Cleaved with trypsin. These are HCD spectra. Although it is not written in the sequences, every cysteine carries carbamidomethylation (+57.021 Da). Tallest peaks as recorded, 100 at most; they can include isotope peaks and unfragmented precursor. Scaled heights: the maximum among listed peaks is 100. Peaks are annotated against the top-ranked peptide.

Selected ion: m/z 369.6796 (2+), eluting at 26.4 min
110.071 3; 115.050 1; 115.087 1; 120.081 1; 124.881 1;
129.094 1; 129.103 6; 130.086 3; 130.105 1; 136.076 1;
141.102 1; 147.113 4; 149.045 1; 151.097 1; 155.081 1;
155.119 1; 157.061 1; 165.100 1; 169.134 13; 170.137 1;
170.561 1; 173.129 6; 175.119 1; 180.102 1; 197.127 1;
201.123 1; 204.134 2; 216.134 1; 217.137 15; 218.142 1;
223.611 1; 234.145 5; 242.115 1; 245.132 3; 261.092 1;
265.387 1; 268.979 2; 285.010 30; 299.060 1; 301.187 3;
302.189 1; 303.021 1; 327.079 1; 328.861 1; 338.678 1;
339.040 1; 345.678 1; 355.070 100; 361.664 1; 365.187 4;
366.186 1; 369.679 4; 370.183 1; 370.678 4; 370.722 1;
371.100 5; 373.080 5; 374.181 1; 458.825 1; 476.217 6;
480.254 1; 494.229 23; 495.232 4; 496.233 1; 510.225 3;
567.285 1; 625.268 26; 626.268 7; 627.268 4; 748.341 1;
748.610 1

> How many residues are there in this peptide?
It contains 6 residues.

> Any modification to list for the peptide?
The answer is no.

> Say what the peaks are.
147.113 → y1 +K
234.145 → y2 +S
365.187 → y3 +M
494.229 → y4 +E
625.268 → y5 +M
245.132 → b2 +LM
129.103 → y1-H2O
130.086 → y1-NH3
216.134 → y2-H2O
476.217 → y4-H2O
217.137 → a2
369.679 → parent^2
130.105 → y1-H2O+i
218.142 → a2+i
370.183 → parent^2+i
495.232 → y4+i
496.233 → y4+2i
626.268 → y5+i
627.268 → y5+2i

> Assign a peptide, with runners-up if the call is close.
1. LMEMSK [0.99]

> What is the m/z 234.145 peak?
Identity of m/z 234.145: y2 - the last 2 residues (SK), charge 1+.